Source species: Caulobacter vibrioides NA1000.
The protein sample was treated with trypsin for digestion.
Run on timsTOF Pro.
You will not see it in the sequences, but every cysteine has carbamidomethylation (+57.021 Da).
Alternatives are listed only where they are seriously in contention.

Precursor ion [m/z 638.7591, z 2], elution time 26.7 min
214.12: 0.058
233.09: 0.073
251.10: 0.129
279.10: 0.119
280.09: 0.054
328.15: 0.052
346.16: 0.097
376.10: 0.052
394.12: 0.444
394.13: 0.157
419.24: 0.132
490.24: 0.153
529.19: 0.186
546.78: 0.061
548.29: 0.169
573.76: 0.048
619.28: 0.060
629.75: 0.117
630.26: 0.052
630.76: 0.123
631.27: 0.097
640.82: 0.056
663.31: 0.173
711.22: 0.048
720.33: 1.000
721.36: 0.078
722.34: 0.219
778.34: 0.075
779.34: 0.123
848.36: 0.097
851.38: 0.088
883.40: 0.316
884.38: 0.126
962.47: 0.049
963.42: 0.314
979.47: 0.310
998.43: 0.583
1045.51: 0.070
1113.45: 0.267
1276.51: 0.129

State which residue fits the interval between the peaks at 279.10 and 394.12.
The difference is 115.02, which corresponds to aspartate (D), residue mass 115.03.

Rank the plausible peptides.
  YDDYGDEMLR [99%]

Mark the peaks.
y(3) at 419.24; y(4) at 548.29; y(5) at 663.31; y(6) at 720.33; y(7) at 883.40; y(8) at 998.43; y(9) at 1113.45; b(2) at 279.10; b(3) at 394.12; b(6)-H2O at 711.22; a(2) at 251.10; precursor-H2O++ at 629.75; precursor at 1276.51

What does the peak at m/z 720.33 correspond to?
Assignment for m/z 720.33: y(6), i.e. the last 6 residues (GDEMLR), charge 1+.